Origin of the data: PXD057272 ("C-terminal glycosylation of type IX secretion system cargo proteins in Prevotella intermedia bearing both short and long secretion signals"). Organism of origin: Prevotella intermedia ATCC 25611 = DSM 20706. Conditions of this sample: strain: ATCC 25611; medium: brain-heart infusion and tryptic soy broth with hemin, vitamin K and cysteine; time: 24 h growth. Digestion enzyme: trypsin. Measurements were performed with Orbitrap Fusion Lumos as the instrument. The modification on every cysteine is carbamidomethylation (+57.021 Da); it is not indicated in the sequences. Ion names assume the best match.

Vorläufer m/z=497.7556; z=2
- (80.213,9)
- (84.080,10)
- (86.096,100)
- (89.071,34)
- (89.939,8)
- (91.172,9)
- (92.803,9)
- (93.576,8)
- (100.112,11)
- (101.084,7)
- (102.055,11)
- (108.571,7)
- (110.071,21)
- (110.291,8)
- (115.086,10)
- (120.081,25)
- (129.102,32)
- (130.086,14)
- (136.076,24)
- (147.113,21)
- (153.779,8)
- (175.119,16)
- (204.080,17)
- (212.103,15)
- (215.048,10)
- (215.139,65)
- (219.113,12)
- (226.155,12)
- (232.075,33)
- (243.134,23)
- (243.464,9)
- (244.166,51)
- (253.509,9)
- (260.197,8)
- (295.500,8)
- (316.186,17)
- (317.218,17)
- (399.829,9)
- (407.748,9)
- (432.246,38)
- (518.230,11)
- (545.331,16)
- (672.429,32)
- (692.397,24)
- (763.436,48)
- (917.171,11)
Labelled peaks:
| m/z | ion |
|---|---|
| 147.113 | y(1) |
| 260.197 | y(2) |
| 317.218 | y(3) |
| 432.246 | y(4) |
| 545.331 | y(5) |
| 692.397 | y(6) |
| 763.436 | y(7) |
| 232.075 | b(2) |
| 129.102 | y(1)-H2O |
| 130.086 | y(1)-NH3 |
| 204.080 | a(2) |
| 84.080 | immonium K-NH3 |
| 86.096 | immonium L/I |
| 120.081 | immonium F |
Proposed peptide: ACAFLDGIK
Est. probability: 99%
Precursor mass error: +1.3 ppm; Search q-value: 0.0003; From protein: DNA-directed RNA polymerase subunit beta' (rpoC, A0A2G9IHY2); Protein's organism: Prevotella intermedia; Residues whose order the peaks leave open: A1-C2